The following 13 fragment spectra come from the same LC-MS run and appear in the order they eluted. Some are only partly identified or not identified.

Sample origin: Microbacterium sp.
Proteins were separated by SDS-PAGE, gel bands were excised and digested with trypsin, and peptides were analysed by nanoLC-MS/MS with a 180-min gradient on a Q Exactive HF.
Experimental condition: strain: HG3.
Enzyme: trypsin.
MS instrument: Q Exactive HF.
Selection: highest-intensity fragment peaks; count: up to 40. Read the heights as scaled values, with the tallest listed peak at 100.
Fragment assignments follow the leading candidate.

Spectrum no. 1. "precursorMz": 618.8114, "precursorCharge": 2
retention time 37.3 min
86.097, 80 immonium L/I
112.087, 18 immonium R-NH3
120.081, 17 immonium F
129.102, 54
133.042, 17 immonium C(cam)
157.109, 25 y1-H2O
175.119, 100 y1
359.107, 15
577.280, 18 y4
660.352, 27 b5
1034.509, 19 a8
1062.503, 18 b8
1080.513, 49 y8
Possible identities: {"RNFIELC[Carbamidomethyl]ER": "90%"}
Protein match: Valine--tRNA ligase (valS, A0AAD3X5E4)
Precursor neutral mass: 1235.608 Da

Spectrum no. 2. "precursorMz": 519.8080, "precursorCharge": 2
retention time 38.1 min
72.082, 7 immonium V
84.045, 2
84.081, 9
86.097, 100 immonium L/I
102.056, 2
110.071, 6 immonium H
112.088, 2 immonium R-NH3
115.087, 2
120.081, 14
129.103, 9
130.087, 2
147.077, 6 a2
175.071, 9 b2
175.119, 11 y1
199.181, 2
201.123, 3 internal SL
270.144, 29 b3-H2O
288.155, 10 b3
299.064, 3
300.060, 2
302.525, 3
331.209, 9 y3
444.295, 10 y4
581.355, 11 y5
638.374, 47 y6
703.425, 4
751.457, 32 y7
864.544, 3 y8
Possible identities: {"SSLLGHIGVR": "50%", "SSILGHIGVR": "50%"}
The I/L forms fit the peaks equally well.
Precursor neutral mass: 1037.601 Da

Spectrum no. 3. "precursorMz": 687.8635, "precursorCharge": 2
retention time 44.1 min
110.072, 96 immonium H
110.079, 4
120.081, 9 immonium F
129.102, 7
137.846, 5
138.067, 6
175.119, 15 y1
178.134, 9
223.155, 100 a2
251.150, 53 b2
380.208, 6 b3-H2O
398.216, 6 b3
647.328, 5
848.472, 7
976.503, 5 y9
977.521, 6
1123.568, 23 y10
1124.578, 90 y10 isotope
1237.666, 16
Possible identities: {"HIFESINGSLTR at M+1": "80%", "none of these": "20%"}
Precursor neutral mass: 1373.712 Da (M+1 peak)

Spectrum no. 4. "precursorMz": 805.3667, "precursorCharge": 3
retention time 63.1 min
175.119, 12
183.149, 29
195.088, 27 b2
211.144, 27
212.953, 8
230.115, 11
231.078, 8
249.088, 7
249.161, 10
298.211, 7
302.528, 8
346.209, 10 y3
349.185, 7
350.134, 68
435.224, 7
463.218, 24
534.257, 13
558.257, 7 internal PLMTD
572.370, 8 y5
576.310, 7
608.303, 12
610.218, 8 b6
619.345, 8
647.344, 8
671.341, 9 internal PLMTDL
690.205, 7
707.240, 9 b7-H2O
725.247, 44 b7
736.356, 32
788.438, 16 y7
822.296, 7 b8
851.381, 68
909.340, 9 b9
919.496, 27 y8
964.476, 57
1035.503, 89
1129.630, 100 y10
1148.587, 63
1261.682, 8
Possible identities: {"GHNEGDDPSM[Oxidation]TQPLMTDLIQAK": "85%", "none of these": "15%"}
Precursor neutral mass: 2413.078 Da
Likely interfering peptide: ADYILAIDQGTTSSR [z=2] - y1 175.119, y3 349.185, b3 350.134, b4 463.218, y6 608.303, b6 647.344, y7 736.356, y8 851.381, y10 1035.503, y11 1148.587, y12 1261.682

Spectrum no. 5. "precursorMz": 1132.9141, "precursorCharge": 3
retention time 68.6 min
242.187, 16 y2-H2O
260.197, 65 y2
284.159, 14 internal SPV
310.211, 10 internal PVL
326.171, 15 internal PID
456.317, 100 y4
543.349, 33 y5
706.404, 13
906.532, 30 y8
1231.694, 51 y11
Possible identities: {"GRGYVSATQNRNEYAEAGQIPIDSIYSPVLK": "60%", "none of these": "40%"}
Precursor neutral mass: 3395.720 Da

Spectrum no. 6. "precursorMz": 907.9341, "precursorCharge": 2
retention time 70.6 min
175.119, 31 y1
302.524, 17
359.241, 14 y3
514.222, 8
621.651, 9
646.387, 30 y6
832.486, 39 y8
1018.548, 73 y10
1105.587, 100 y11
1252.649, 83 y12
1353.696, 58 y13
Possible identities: {"GDMGTTFSGESVSTVLAR": "90%"}
Protein match: Peptide ABC transporter (dppB, A0A4Y4B536)
Precursor neutral mass: 1813.854 Da

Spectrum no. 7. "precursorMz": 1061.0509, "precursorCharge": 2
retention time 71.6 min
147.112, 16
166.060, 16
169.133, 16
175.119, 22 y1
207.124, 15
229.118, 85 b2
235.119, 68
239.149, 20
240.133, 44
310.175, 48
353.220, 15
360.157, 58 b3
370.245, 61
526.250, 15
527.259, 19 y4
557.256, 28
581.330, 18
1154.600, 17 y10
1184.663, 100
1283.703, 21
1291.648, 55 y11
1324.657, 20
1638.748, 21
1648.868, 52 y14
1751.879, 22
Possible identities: {"VEMLPFLHEQAVSITNHR": "90%"}
Precursor neutral mass: 2120.087 Da

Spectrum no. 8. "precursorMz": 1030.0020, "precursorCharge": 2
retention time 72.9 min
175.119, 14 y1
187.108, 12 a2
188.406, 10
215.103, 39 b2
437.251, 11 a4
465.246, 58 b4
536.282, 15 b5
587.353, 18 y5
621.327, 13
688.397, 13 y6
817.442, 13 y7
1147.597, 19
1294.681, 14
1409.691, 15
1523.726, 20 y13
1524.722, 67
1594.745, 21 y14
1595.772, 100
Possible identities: {"DVLHADDFTEVETPTLTR": "90%"}
Protein match: Aspartate--tRNA ligase (aspS, A0ACD4B8C9)
Precursor neutral mass: 2057.989 Da

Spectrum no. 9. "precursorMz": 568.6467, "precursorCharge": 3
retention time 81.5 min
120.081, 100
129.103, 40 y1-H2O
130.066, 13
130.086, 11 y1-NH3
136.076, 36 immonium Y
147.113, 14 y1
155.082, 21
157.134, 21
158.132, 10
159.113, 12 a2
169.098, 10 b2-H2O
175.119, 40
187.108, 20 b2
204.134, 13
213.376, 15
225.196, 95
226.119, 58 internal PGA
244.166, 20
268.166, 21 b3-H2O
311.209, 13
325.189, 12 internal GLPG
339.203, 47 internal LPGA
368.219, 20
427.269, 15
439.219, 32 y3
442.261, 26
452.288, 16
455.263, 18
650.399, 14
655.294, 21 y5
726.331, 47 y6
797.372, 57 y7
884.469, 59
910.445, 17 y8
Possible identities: {"VSVIGLPGALAASEYEK": "45%", "VSVIGIPGALAASEYEK": "45%"}
The I/L forms fit the peaks equally well.
Precursor neutral mass: 1702.918 Da

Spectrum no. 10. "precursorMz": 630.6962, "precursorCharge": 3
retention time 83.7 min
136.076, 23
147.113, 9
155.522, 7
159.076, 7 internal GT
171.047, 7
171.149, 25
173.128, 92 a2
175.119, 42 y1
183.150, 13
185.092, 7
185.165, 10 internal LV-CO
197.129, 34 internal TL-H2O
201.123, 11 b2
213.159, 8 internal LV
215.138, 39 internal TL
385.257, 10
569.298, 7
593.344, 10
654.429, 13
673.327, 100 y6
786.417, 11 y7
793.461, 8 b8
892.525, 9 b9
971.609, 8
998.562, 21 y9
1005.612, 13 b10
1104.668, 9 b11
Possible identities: {"SLGATLHLVIVLPNEGTR": "90%"}
Precursor neutral mass: 1889.067 Da

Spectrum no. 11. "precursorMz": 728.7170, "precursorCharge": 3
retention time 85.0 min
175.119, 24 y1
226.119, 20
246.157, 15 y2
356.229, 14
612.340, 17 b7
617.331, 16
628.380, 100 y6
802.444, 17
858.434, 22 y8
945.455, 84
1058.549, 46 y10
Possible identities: {"AAADAIVVGTGTVLSDDPALTAR": "90%"}
Precursor neutral mass: 2183.129 Da

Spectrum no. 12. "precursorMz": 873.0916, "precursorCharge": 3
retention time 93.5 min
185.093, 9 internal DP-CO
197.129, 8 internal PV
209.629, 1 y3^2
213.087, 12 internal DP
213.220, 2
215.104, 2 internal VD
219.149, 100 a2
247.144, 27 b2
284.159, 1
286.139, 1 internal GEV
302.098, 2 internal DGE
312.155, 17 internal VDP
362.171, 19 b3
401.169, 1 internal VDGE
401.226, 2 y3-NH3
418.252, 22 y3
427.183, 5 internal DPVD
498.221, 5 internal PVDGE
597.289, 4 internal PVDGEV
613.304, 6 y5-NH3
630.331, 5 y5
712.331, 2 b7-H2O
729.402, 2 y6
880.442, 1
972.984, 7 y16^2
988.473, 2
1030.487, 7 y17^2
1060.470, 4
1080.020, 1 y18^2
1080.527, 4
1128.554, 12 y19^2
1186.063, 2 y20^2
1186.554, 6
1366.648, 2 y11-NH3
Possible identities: {"FVDPVDGEVYLYSQFEVPDSRR": "90%"}
Precursor neutral mass: 2616.253 Da

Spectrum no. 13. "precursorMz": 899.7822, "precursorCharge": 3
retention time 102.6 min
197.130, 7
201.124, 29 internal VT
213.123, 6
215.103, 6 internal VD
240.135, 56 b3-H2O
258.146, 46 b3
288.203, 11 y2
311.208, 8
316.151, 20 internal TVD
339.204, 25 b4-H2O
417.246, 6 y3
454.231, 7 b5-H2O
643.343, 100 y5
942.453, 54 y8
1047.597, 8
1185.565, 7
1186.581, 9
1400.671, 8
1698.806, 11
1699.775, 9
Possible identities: {"GVTVDVDALEDVASRLDPSDPEELR": "90%"}
Precursor neutral mass: 2696.325 Da